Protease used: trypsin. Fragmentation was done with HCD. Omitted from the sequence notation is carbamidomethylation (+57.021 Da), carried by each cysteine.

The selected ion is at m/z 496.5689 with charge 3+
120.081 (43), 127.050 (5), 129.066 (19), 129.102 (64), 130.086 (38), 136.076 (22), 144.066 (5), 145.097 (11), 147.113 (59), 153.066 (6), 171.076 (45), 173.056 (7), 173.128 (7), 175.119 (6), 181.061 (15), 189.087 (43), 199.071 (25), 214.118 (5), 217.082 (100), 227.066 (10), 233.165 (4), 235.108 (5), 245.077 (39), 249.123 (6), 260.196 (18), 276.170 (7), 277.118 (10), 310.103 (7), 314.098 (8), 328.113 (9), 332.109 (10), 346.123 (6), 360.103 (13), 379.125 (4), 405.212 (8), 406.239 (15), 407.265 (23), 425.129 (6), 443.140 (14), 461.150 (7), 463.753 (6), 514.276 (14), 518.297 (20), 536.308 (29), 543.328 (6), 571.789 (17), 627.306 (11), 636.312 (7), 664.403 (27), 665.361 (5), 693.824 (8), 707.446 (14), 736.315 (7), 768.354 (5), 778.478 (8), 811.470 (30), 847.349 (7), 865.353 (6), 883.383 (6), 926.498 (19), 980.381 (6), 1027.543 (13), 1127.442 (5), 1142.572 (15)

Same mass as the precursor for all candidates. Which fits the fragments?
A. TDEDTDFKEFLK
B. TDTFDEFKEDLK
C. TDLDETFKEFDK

The answer is A, TDEDTDFKEFLK.

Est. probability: 0.99
Ions assigned: 217.082 (b2), 129.102 (y1-H2O), 147.113 (y1), 189.087 (a2), 120.081 (imm F), 245.077 (DE internal), 130.086 (y1-NH3), 811.470 (y6), 536.308 (y4), 664.403 (y5), 199.071 (b2-H2O), 407.265 (y3), 518.297 (y4-H2O), 926.498 (y7), 260.196 (y2), 571.789 (y9 2+), 1142.572 (y9), 406.239 (y6 2+), 514.276 (y8 2+), 443.140 (b4-H2O), 1027.543 (y8), 360.103 (DED internal), 627.306 (y10-H2O 2+), 332.109 (DTD internal), 227.066 (DE-H2O internal), 277.118 (EF internal), 328.113 (b3-H2O), 693.824 (y11 2+), 405.212 (FKE internal), 314.098 (DTD-H2O internal), 276.170 (FK internal), 461.150 (b4), 636.312 (y10 2+), 463.753 (y7 2+), 346.123 (b3), 249.123 (EF-CO internal)